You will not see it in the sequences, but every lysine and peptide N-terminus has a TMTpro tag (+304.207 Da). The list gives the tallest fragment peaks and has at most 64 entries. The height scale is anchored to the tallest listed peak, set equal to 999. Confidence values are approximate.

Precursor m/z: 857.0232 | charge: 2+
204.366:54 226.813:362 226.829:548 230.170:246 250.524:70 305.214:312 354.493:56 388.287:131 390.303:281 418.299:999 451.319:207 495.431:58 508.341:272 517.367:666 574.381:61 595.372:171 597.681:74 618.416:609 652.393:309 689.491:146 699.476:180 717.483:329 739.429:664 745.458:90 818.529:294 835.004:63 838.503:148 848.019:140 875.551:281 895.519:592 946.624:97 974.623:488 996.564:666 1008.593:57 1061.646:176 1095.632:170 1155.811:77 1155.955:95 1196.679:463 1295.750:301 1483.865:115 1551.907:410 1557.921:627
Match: LVTVTGVSGSGK (0.99)
Modified residues: only the fixed ones
Formula: C63[13C]14H135N15[15N]4O23
Precursor error: -0.6 ppm
Bonds covered: 11 of 11
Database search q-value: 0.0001
From protein: UvrABC system protein A (uvrA, Q6MRC9)
Precursor neutral mass: 1712.032 Da
Peaks accounted for:
305.214,tag ion
390.303,a1+
418.299,b1+
451.319,y1+
508.341,y2+
517.367,b2+
595.372,y3+
618.416,b3+
652.393,y4+
689.491,a4+
699.476,b4-H2O+
717.483,b4+
739.429,y5+
818.529,b5+
838.503,y6+
848.019,precursor-H2O++
875.551,b6+
895.519,y7+
946.624,a7+
974.623,b7+
996.564,y8+
1061.646,b8+
1095.632,y9+
1196.679,y10+
1295.750,y11+

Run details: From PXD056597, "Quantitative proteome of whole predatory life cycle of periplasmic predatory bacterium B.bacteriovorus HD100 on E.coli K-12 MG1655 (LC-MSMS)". organism=Bdellovibrio bacteriovorus HD100. The sample: strain: HD100 and K-12 MG1655; material: cell pellet; genotype: wild type; medium: Ca/HEPES buffer. The protein sample was treated with trypsin for digestion. Recorded on Orbitrap Fusion Lumos.